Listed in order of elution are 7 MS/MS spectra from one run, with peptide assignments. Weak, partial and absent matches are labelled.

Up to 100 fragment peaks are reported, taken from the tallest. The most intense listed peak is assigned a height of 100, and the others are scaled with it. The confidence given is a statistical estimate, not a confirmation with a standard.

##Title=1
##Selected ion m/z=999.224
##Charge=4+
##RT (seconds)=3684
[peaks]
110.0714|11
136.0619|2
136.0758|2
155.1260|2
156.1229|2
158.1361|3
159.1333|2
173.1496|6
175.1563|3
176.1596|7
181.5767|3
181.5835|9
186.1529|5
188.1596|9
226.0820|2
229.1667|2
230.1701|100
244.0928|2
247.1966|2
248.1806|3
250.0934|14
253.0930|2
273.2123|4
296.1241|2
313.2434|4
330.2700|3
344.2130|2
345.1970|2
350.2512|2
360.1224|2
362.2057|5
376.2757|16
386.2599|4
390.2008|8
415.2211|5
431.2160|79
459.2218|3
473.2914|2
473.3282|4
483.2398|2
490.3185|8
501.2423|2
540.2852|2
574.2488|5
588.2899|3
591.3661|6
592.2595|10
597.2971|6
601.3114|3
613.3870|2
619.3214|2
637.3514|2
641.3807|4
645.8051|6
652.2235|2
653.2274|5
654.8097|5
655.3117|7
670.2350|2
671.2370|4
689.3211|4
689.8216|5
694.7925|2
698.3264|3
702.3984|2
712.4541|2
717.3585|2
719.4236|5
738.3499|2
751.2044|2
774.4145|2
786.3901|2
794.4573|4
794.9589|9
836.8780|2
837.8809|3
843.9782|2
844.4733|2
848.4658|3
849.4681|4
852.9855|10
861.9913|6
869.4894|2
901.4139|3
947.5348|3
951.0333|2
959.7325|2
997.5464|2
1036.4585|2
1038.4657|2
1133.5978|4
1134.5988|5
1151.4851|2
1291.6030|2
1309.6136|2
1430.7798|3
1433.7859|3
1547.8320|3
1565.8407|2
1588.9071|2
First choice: [TMT6plex]-C[Carbamidomethyl]SDK[TMT6plex]EDDS[Phospho]PM[Oxidation]DESINEPK[TMT6plex]GEVEQTNK[TMT6plex]
Probability: 65%
Could also be: [TMT6plex]-C[Carbamidomethyl]S[Phospho]DK[TMT6plex]EDDSPM[Oxidation]DESINEPK[TMT6plex]GEVEQTNK[TMT6plex] (confidence 20%); [TMT6plex]-C[Carbamidomethyl]SDK[TMT6plex]EDDSPM[Oxidation]DES[Phospho]INEPK[TMT6plex]GEVEQTNK[TMT6plex] (confidence 15%)
These differ only in where the modification sits.
Peak labels for the first candidate: 230.1701 -> whole tag; 362.2057 -> a1; 376.2757 -> y1; 390.2008 -> b1; 459.2218 -> b2-H2O; 473.2914 -> y2-NH3; 490.3185 -> y2; 574.2488 -> b3-H2O; 588.2899 -> b6-H2O²⁺; 591.3661 -> y3; 592.2595 -> b3; 597.2971 -> b6²⁺; 645.8051 -> b7-H2O²⁺; 654.8097 -> b7²⁺; 655.3117 -> b7²⁺ M+1; 689.3211 -> b8-H3PO4²⁺; 689.8216 -> b8-H3PO4²⁺ M+1; 702.3984 -> y4-NH3; 719.4236 -> y4; 794.4573 -> y10²⁺; 848.4658 -> y5; 947.5348 -> y6; 1133.5978 -> y8; 1134.5988 -> y8 M+1

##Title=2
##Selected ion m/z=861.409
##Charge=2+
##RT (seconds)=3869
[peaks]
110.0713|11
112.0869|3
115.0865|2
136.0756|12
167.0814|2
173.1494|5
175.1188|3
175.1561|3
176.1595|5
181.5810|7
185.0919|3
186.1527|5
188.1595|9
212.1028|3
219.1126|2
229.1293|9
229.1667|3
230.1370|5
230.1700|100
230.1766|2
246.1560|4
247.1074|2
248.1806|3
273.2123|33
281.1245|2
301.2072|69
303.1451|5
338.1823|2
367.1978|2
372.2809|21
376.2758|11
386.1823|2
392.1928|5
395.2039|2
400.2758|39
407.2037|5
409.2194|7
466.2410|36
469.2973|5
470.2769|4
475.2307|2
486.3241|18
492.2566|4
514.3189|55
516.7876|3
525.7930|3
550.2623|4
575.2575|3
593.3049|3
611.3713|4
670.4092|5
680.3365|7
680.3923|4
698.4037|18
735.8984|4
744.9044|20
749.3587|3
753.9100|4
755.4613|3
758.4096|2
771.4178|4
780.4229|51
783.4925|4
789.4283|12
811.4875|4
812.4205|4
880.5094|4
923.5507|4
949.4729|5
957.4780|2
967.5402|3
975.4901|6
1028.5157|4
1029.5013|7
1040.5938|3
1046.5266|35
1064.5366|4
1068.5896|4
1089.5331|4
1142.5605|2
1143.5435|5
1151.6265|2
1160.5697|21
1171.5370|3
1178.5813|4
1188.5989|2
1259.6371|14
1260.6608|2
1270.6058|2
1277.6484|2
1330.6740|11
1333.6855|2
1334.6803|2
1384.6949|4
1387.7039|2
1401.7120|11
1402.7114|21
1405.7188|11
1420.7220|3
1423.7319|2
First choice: [TMT6plex]-AVNPSIS[Phospho]STM[Oxidation]YRA
Probability: 60%
Could also be: [TMT6plex]-AVNPSISS[Phospho]TM[Oxidation]YRA (confidence 30%); [TMT6plex]-AVNPSISST[Phospho]M[Oxidation]YRA (confidence 5%)
These differ only in where the modification sits.
Peak labels for the first candidate: 112.0869 -> R-NH3 immonium; 136.0756 -> Y immonium; 229.1293 -> y2-NH3; 230.1700 -> whole tag; 246.1560 -> y2; 273.2123 -> a1; 301.2072 -> b1; 372.2809 -> a2; 392.1928 -> y3-NH3; 400.2758 -> b2; 409.2194 -> y3; 486.3241 -> a3; 492.2566 -> y4-CH4SO; 514.3189 -> b3; 593.3049 -> y5-CH4SO; 611.3713 -> b4; 670.4092 -> a5; 680.3365 -> y6-CH4SO; 680.3923 -> b5-H2O; 698.4037 -> b5; 783.4925 -> a6; 811.4875 -> b6; 812.4205 -> p-H3PO4²⁺; 880.5094 -> b7-H3PO4; 967.5402 -> b8-H3PO4; 1068.5896 -> b9-H3PO4

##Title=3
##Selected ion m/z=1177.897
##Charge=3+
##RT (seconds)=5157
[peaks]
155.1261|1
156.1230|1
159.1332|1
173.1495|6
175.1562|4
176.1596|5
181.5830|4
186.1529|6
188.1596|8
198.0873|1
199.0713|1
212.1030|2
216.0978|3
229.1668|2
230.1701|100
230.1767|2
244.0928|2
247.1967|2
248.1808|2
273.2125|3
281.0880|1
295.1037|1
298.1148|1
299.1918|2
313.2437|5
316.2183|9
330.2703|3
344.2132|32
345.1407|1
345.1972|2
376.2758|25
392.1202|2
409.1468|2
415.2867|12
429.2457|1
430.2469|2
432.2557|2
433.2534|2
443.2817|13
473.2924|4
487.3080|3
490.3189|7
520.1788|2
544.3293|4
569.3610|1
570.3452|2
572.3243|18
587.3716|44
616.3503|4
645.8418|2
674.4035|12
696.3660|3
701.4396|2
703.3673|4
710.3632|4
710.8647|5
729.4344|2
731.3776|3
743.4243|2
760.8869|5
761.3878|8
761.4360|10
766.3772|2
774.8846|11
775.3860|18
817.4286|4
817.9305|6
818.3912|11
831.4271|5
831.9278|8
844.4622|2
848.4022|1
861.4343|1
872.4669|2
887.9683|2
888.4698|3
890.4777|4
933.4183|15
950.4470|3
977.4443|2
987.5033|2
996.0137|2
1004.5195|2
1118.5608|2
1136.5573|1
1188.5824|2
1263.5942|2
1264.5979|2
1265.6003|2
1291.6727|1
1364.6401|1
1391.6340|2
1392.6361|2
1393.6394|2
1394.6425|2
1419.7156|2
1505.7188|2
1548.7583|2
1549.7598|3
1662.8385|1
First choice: [TMT6plex]-NVEMDDK[TMT6plex]EELITNEQS[Phospho]NNESSPNK[TMT6plex]
Probability: 55%
Could also be: [TMT6plex]-NVEMDDK[TMT6plex]EELIT[Phospho]NEQSNNESSPNK[TMT6plex] (confidence 40%)
These differ only in where the modification sits.
Peak labels for the first candidate: 198.0873 -> int TN-H2O; 212.1030 -> int PN; 216.0978 -> int TN; 230.1701 -> whole tag; 244.0928 -> int NE; 316.2183 -> a1; 344.2132 -> b1; 345.1407 -> int TNE; 376.2758 -> y1; 415.2867 -> a2; 443.2817 -> b2; 473.2924 -> y2-NH3; 487.3080 -> int K[TMT6plex]E; 490.3189 -> y2; 544.3293 -> a3; 569.3610 -> y3-H2O; 570.3452 -> y3-NH3; 572.3243 -> b3; 587.3716 -> y3; 616.3503 -> int K[TMT6plex]EE; 645.8418 -> b7²⁺; 674.4035 -> y4; 703.3673 -> b4; 710.3632 -> b8²⁺; 710.8647 -> b8²⁺ M+1; 729.4344 -> int K[TMT6plex]EEL; 731.3776 -> int DK[TMT6plex]EE; 743.4243 -> y5-H2O; 761.4360 -> y5; 766.3772 -> b9-NH3²⁺; 774.8846 -> b9²⁺; 775.3860 -> b9²⁺ M+1; 818.3912 -> b5; 831.4271 -> b10²⁺; 831.9278 -> b10²⁺ M+1; 872.4669 -> y6-H2O; 887.9683 -> b11²⁺; 888.4698 -> b11²⁺ M+1; 890.4777 -> y6; 933.4183 -> b6; 987.5033 -> y7-NH3; 1004.5195 -> y7; 1118.5608 -> y8; 1419.7156 -> b8; 1548.7583 -> b9; 1549.7598 -> b9 M+1

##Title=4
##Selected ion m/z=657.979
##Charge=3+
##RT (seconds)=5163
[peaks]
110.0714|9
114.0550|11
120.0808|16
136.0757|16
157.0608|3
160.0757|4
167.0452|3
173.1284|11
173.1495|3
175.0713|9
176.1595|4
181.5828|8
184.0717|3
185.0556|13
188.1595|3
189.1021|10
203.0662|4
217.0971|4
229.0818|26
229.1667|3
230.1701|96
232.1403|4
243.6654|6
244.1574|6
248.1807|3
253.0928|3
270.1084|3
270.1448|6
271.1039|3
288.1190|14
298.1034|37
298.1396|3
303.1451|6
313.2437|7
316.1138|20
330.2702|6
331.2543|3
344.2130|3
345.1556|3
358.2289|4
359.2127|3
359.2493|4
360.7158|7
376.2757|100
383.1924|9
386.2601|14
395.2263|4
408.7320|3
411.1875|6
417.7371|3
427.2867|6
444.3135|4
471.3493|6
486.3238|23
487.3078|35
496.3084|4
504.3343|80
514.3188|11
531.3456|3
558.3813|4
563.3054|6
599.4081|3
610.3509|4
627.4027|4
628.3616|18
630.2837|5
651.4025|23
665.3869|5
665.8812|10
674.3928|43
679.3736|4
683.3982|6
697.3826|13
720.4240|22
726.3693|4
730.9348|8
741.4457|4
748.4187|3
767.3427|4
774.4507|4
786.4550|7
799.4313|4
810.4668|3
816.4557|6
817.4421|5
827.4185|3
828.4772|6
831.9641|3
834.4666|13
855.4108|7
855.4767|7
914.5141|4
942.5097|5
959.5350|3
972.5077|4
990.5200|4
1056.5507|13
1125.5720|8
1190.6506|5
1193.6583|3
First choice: [Acetyl]-ADSIK[TMT6plex]S[Phospho]SNS[Phospho]FQK[TMT6plex]
Probability: 75%
Could also be: [Acetyl]-ADSIK[TMT6plex]SS[Phospho]NS[Phospho]FQK[TMT6plex] (confidence 15%); [Acetyl]-ADS[Phospho]IK[TMT6plex]SSNS[Phospho]FQK[TMT6plex] (confidence 5%)
These differ only in where the modification sits.
Peak labels for the first candidate: 114.0550 -> b1; 120.0808 -> F immonium; 175.0713 -> int DS-CO; 185.0556 -> int DS-H2O; 203.0662 -> int DS; 229.0818 -> b2; 230.1701 -> whole tag; 244.1574 -> y2-NH3²⁺; 288.1190 -> a3; 298.1034 -> b3-H2O; 316.1138 -> b3; 359.2493 -> y1-NH3; 360.7158 -> y4-H3PO4²⁺; 376.2757 -> y1; 411.1875 -> b4-H2O; 417.7371 -> y5-H3PO4²⁺; 471.3493 -> int IK[TMT6plex]; 486.3238 -> y2-H2O; 487.3078 -> y2-NH3; 504.3343 -> y2; 558.3813 -> int SIK[TMT6plex]; 651.4025 -> y3; 720.4240 -> y4-H3PO4; 786.4550 -> b5; 834.4666 -> y5-H3PO4; 855.4767 -> b6-H3PO4; 942.5097 -> b7-H3PO4; 1056.5507 -> b8-H3PO4

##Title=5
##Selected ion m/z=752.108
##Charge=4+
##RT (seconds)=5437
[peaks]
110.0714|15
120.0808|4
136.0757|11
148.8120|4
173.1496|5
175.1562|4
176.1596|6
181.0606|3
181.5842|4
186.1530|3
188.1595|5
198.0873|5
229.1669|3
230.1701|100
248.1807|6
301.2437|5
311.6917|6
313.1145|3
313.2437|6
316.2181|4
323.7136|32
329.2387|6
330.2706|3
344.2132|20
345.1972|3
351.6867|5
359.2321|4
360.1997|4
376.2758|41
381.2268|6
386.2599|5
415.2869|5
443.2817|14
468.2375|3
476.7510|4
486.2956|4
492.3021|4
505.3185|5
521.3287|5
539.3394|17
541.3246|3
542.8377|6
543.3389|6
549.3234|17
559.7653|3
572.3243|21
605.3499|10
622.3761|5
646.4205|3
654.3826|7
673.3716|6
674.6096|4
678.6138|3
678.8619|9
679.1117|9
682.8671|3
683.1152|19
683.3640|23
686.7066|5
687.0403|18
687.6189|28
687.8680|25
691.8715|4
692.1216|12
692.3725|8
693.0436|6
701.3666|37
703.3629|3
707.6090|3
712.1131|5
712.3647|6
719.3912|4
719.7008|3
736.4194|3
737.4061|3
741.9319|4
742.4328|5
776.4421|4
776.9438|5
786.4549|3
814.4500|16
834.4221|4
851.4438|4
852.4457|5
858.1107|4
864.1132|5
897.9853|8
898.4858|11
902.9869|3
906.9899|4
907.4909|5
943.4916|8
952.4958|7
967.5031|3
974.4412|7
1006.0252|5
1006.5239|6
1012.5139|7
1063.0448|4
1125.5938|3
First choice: [TMT6plex]-NVEELES[Phospho]LK[TMT6plex]SAGDT[Phospho]NNM[Oxidation]YK[TMT6plex]
Probability: 70%
Could also be: [TMT6plex]-NVEELES[Phospho]LK[TMT6plex]S[Phospho]AGDTNNM[Oxidation]YK[TMT6plex] (confidence 25%)
These differ only in where the modification sits.
Peak labels for the first candidate: 136.0757 -> Y immonium; 230.1701 -> whole tag; 316.2181 -> a1; 344.2132 -> b1; 376.2758 -> y1; 415.2869 -> a2; 443.2817 -> b2; 521.3287 -> y2-H2O; 539.3394 -> y2; 572.3243 -> b3; 622.3761 -> y3-CH4SO; 673.3716 -> a4; 701.3666 -> b4; 736.4194 -> y4-CH4SO; 741.9319 -> b9-H3PO4²⁺; 742.4328 -> b9-H3PO4²⁺ M+1; 786.4549 -> a5; 814.4500 -> b5; 906.9899 -> b13-H3PO4²⁺; 907.4909 -> b13-H3PO4²⁺ M+1; 943.4916 -> b6; 1012.5139 -> b7-H3PO4; 1125.5938 -> b8-H3PO4

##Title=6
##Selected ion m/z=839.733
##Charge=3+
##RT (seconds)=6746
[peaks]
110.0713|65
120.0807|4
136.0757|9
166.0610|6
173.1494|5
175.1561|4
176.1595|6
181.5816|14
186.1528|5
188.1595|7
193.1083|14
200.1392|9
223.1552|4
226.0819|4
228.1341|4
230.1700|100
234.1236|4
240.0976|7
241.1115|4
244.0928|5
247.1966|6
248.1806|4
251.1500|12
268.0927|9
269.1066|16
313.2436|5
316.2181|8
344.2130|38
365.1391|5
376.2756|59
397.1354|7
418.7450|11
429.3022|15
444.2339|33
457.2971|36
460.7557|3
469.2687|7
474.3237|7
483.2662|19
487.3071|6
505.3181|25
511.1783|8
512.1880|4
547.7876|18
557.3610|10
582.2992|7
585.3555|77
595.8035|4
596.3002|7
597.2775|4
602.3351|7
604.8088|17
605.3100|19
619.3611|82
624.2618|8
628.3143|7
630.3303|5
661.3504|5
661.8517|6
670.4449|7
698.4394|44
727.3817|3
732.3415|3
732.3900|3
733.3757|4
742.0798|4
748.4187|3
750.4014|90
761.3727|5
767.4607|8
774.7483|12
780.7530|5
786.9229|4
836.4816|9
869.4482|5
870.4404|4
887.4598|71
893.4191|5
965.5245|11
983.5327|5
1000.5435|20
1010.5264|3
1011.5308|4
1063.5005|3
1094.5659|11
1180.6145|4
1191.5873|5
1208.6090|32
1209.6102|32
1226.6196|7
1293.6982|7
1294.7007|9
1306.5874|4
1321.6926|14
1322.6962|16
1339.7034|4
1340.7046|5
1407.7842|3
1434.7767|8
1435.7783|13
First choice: [TMT6plex]-NLQLS[Phospho]S[Phospho]EENIIHMNEK[TMT6plex]
Probability: 99%
Could also be: nothing close
Peak labels: 110.0713 -> H immonium; 200.1392 -> int NI-CO; 223.1552 -> int IH-CO; 226.0819 -> int EN-H2O; 228.1341 -> int NI; 230.1700 -> whole tag; 241.1115 -> int HM-CO; 244.0928 -> int EN; 251.1500 -> int IH; 269.1066 -> int HM; 316.2181 -> a1; 344.2130 -> b1; 376.2756 -> y1; 429.3022 -> a2; 444.2339 -> y5²⁺; 457.2971 -> b2; 487.3071 -> y2-H2O; 505.3181 -> y2; 512.1880 -> int HMNE; 557.3610 -> a3; 585.3555 -> b3; 602.3351 -> y3-NH3; 619.3611 -> y3; 670.4449 -> a4; 698.4394 -> b4; 732.3900 -> y4-H2O; 733.3757 -> y4-NH3; 750.4014 -> y4; 767.4607 -> b5-H3PO4; 869.4482 -> y5-H2O; 870.4404 -> y5-NH3; 887.4598 -> y5; 1000.5435 -> y6; 1063.5005 -> b7-H3PO4; 1306.5874 -> b9-H3PO4

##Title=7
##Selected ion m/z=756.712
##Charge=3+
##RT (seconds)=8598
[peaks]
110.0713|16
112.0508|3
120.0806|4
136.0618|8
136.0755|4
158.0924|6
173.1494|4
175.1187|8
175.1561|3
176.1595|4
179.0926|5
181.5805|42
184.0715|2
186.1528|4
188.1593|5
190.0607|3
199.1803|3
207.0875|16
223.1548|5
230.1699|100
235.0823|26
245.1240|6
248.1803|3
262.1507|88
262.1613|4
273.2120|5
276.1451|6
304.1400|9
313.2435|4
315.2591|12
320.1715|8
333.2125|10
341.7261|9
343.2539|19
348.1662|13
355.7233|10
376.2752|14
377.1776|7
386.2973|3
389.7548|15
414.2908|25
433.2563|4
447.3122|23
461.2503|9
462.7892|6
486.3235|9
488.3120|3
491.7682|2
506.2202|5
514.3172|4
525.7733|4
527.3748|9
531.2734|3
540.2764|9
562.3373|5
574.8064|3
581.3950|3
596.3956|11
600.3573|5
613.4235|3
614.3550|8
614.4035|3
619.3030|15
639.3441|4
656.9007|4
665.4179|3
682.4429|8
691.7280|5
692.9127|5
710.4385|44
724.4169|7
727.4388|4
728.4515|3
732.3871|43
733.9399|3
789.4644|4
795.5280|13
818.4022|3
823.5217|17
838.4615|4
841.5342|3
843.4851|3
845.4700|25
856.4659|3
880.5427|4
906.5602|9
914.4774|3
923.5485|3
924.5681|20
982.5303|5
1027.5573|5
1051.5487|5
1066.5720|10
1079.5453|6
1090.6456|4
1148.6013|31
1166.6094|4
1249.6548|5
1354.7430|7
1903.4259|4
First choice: [TMT6plex]-IAIS[Phospho]NITPS[Phospho]HILLEDSR
Probability: 85%
Could also be: [TMT6plex]-IAISNIT[Phospho]PS[Phospho]HILLEDSR (confidence 10%)
These differ only in where the modification sits.
Peak labels for the first candidate: 110.0713 -> H immonium; 158.0924 -> y1-NH3; 175.1187 -> y1; 230.1699 -> whole tag; 245.1240 -> y2-NH3; 262.1507 -> y2; 315.2591 -> a1; 343.2539 -> b1; 377.1776 -> y3; 386.2973 -> a2; 414.2908 -> b2; 491.7682 -> y8²⁺; 506.2202 -> y4; 527.3748 -> b3; 574.8064 -> y10-H3PO4²⁺; 596.3956 -> b4-H3PO4; 619.3030 -> y5; 710.4385 -> b5-H3PO4; 732.3871 -> y6; 823.5217 -> b6-H3PO4; 845.4700 -> y7; 924.5681 -> b7-H3PO4; 982.5303 -> y8; 1051.5487 -> y9-H3PO4; 1148.6013 -> y10-H3PO4; 1249.6548 -> y11-H3PO4

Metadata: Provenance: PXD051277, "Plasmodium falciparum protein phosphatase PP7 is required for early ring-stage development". Sample: Plasmodium falciparum 3D7. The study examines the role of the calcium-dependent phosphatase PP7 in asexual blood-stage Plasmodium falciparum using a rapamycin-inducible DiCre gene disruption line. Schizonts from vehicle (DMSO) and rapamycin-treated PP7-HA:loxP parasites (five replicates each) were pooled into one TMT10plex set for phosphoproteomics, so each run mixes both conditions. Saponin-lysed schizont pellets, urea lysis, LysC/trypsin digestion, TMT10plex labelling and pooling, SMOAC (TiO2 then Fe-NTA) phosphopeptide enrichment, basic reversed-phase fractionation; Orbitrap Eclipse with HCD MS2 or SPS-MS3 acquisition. Experimental condition: strain: 3D7 DiCre PP7-HA:loxP; material: schizonts (saponin-lysed parasite pellet); medium: RPMI 1640 with Albumax II in human erythrocytes; extract: SMOAC phosphopeptide enrichment, basic reversed-phase fractionation; tmt channels: vehicle (DMSO) vs rapamycin-induced PP7 disruption, 5 each; fraction: fraction 4. The enzyme used for digestion was trypsin. Fragmentation: HCD; instrument: Orbitrap Eclipse.